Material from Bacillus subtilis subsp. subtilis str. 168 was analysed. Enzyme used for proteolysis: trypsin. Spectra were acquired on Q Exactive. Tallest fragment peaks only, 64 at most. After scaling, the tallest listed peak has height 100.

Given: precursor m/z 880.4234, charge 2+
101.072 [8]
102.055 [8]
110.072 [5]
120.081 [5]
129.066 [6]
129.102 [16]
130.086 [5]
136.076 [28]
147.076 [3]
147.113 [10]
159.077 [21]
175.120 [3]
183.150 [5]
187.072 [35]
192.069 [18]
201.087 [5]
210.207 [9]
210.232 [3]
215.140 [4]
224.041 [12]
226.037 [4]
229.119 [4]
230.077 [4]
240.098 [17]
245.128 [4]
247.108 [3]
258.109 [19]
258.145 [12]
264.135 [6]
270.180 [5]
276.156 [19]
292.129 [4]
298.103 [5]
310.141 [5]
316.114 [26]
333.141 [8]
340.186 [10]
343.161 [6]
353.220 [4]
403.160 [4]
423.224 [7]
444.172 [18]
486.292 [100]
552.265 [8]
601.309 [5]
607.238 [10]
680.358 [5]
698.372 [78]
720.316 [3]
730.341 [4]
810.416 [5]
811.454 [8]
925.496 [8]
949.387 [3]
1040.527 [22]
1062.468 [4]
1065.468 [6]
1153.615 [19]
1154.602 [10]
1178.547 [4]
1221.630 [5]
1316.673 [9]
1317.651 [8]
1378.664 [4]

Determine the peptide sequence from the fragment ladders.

Precursor neutral mass is 1758.832 Da (m/z 880.4234, charge state 2+).

Starting from water plus a proton (19.018), the y series reads from the C-terminus:
y1 147.113: +128.095 = K
y2 276.156: +129.043 = E
y4 486.292: +210.136 = a gap, perhaps L/I + P
y6 698.372: +212.080 = a gap, perhaps D + P
y7 811.454: +113.082 = L/I
y8 925.496: +114.042 = N
y9 1040.527: +115.031 = D
y10 1153.615: +113.088 = L/I
y11 1316.673: +163.058 = Y
Subtracting the last y ion from MH+: 443.17 = a gap of unknown composition

b fragments, read from the N-terminus, starting with one proton (1.007):
b ion 187.072: +186.065 = a gap, perhaps W, or A + D, or E + G
b ion 316.114: +129.042 = E
b ion 444.172: +128.058 = Q
b ion 607.238: +163.066 = Y
b ion 720.316: +113.078 = L/I
b ion 949.387: +229.071 = a gap, perhaps D + N
b ion 1062.468: +113.081 = L/I

Partial sequence: <186.065>EQYLDNL<212.080><210.136>EK. Any L could be I.

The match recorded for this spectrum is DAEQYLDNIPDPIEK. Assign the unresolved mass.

DA accounts for the 186.065 gap (calc. 186.064).
PD accounts for the 212.080 gap (calc. 212.080).
PI accounts for the 210.136 gap (calc. 210.137).
The peptide's calculated mass is 1758.831 Da.

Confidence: almost certain, 99%
Peak assignments: 147.113: y1; 276.156: y2; 486.292: y4; 698.372: y6; 811.454: y7; 925.496: y8; 1040.527: y9; 1153.615: y10; 1316.673: y11; 187.072: b2; 316.114: b3; 444.172: b4; 607.238: b5; 720.316: b6; 949.387: b8; 1062.468: b9; 129.102: y1-18; 130.086: y1-17; 258.145: y2-18; 680.358: y6-18; 298.103: b3-18; 159.077: a2; 201.087: AE internal; 229.119: LD internal; 230.077: DN internal; 240.098: EQ-18 internal; 258.109: EQ internal; 264.135: QY-28 internal; 292.129: QY internal; 310.141: PDP internal; 340.186: PIE internal; 343.161: LDN internal; 423.224: IPDP internal; 552.265: PDPIE internal; 101.072: immonium Q; 102.055: immonium E; 136.076: immonium Y